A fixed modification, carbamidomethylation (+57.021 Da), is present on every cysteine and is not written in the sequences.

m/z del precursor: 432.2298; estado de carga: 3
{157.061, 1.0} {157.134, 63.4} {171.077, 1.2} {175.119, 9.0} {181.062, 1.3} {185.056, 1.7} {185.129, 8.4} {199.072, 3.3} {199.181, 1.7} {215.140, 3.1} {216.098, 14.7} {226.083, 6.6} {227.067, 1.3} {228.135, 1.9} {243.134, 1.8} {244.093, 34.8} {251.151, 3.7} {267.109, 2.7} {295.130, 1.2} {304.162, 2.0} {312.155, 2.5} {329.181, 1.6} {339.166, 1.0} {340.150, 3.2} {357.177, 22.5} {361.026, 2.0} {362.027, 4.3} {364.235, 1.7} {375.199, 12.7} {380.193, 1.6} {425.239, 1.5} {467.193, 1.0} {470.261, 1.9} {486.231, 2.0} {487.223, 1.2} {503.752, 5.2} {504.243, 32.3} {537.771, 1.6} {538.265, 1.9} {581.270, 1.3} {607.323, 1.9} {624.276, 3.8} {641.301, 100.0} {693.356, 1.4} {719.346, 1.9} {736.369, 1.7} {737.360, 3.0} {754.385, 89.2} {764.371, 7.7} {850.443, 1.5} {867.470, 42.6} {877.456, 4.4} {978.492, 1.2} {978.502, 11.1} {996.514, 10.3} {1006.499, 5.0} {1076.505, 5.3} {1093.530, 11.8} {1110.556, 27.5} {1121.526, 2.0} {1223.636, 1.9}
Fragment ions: 175.119 = y1 +R, 304.162 = y2 +E, 375.199 = y3 +A, 504.243 = y4 +E, 641.301 = y5 +H, 754.385 = y6 +L, 867.470 = y7 +I, 996.514 = y8 +E, 1110.556 = y9 +N, 1223.636 = y10 +I, 185.129 = b2 +AI, 486.231 = y4-H2O, 624.276 = y5-NH3, 736.369 = y6-H2O, 737.360 = y6-NH3, 850.443 = y7-NH3, 978.502 = y8-H2O, 1093.530 = y9-NH3, 157.134 = a2, 215.140 = EI-CO internal, 216.098 = NE-CO internal, 226.083 = NE-H2O internal, 228.135 = IN internal, 243.134 = EI internal, 244.093 = NE internal, 251.151 = LH internal, 267.109 = HE internal, 339.166 = INE-H2O internal, 357.177 = INE internal, 364.235 = ILH internal, 380.193 = LHE internal, 467.193 = HEAE internal, 470.261 = INEI internal
First choice: AINEILHEAER (99%)
Modifications: none | Calculated mass: 1293.6677 Da | Error: -0.1 ppm | Cleavages seen: 10 of 10 | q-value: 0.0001 | From protein: Eukaryotic translation initiation factor 5 (LOC113495776, A0A7E5VQ98) | Protein positions: 289-299

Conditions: The study's record names Spodoptera frugiperda and Trichoplusia ni. Sample conditions: strain: High Five; material: cells; extract: tryptic peptides, high pH reversed-phase prefractionated; method: MaxQuant Andromeda peak list, HCD FTMS. Digestion enzyme: trypsin. Charge deconvolution was applied to those fragments whose charge was readable.